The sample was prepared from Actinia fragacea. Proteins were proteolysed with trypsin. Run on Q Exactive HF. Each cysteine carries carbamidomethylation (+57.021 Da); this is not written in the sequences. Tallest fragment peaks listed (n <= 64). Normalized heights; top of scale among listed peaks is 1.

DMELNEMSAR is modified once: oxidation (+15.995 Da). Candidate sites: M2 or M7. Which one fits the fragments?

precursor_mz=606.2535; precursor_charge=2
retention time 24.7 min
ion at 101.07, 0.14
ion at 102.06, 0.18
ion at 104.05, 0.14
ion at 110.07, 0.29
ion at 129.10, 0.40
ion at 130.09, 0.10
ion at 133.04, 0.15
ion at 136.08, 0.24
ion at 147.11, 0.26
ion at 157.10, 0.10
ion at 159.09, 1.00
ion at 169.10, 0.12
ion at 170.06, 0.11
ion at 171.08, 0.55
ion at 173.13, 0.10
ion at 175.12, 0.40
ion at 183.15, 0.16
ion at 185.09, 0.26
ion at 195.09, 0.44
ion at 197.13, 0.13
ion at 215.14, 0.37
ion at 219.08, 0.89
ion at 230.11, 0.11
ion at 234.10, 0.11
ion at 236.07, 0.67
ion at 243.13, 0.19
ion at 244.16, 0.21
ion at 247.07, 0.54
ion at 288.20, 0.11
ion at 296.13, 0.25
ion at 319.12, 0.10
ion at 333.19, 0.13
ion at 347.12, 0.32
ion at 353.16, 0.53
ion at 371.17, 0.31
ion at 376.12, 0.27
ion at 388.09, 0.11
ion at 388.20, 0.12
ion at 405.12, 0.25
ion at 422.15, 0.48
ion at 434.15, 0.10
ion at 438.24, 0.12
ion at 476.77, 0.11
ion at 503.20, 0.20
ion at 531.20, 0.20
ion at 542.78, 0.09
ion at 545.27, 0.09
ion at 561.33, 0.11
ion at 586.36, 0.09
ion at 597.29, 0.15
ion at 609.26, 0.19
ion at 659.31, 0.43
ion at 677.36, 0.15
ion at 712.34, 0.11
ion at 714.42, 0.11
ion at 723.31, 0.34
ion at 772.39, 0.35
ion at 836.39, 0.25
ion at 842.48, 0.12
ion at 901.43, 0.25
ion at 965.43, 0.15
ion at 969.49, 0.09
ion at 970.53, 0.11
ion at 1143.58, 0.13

Evidence: b2 at 247.07, b3 at 376.12 and y6 at 723.31. Fits M7. Does not fit M2. It sits on M7: DMELNEM[Oxidation]SAR.

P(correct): 99%
Annotated peaks: 219.08 = a2 | 247.07 = b2 | 659.31 = y6-CH4SO | 175.12 = y1 | 772.39 = y7-CH4SO | 723.31 = y6 | 376.12 = b3 | 901.43 = y8-CH4SO | 836.39 = y7 | 609.26 = y5 | 102.06 = Imm-E | 965.43 = y8 | 104.05 = Imm-M | 333.19 = y3 | 545.27 = y5-CH4SO
Another precursor seems to contribute: ELQQQQAVLR/2 at m/z 606.84, with 243.13 = b2 | 288.20 = y2 | 586.36 = y5 | 714.42 = y6 | 842.48 = y7 | 970.53 = y8